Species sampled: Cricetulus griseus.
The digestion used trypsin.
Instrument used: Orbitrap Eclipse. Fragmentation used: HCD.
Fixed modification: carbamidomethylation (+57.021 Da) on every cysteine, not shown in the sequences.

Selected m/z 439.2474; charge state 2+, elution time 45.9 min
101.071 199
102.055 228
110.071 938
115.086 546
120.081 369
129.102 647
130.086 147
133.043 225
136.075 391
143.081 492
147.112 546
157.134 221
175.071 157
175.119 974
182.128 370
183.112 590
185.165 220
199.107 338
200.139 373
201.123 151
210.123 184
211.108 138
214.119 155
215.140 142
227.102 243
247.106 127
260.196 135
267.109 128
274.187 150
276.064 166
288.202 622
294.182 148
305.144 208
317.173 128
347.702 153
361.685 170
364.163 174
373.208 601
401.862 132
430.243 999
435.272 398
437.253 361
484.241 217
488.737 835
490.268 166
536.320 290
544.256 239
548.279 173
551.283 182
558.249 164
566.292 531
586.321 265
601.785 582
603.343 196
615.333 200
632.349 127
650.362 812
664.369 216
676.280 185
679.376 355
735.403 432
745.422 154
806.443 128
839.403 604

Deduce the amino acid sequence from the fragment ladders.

Taking the precursor at m/z 439.2474 with its charge of 2+, we get a neutral mass of 876.480 Da.

y series (read from the C-terminus; start 19.018, water plus a proton):
y1 175.119: +156.101 = R
y2 288.202: +113.083 = L/I
y3 435.272: +147.070 = F
y4 536.320: +101.048 = T
y5 650.362: +114.042 = N
From the last y ion to the whole peptide (MH+): 227.13 = a gap consistent with A + R, or L/I + N, or Q + V

Partial sequence: [gap 227.13]NTFLR. Any L could be I.

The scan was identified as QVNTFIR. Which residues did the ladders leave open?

227.13 Da is QV, whose residues add up to 227.127.
The peptide's calculated mass is 876.482 Da.

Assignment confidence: 99%
Fragment assignments: 101.071 a1, 120.081 imm(F), 175.119 y1, 200.139 a2, 210.123 b2-H2O, 211.108 b2-NH3, 288.202 y2, 317.173 y5-NH3^2+, 430.243 precursor-H2O^2+, 435.272 y3, 536.320 y4, 632.349 y5-H2O, 650.362 y5
Likely interfering peptide: AAALEQFK (2+), giving 143.081 b2, 147.112 y1, 214.119 b3, 294.182 y2, 551.283 y4, 664.369 y5, 735.403 y6, 806.443 y7